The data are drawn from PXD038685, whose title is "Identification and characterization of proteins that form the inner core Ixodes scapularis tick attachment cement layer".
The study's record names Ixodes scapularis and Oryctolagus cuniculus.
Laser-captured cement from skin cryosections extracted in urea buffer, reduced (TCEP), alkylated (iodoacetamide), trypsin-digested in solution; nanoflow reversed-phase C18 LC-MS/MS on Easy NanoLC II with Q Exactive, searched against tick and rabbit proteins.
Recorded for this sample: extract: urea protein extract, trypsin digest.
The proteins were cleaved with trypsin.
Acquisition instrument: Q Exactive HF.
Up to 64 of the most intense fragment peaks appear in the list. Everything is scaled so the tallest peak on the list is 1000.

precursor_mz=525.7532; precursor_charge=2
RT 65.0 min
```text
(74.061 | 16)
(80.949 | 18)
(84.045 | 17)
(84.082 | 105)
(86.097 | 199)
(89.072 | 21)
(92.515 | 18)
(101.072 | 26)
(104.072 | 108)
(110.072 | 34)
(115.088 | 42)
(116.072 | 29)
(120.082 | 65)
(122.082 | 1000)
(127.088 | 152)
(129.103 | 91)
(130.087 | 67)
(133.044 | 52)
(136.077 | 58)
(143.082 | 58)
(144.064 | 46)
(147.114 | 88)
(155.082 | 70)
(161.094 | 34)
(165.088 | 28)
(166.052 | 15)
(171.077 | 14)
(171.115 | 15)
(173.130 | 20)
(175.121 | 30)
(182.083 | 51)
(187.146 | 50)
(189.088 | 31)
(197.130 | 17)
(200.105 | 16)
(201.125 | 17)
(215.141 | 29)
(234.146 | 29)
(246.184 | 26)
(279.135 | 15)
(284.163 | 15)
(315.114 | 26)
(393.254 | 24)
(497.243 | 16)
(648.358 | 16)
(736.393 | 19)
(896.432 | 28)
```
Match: GPC[Carbamidomethyl]DEVFVK
Probability: 99%
Not ruled out: nothing close
Monoisotopic mass: 1049.4852 Da | Error: +6.3 ppm | Intensity explained: 29% | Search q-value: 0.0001 | Protein match: Uncharacterized protein (IscW_ISCW022060, B7QB85) | Protein positions: 786-794 | Observed mass: 1049.492 Da
Explained peaks: 84.045: Imm-E-H2O | 84.082: Imm-K-NH3 | 120.082: Imm-F | 127.088: a2 | 129.103: y1-H2O | 130.087: y1-NH3 | 133.044: Imm-C(cam) | 147.114: y1 | 155.082: b2 | 246.184: y2 | 315.114: b3 | 393.254: y3 | 497.243: y8^2 | 736.393: y6 | 896.432: y7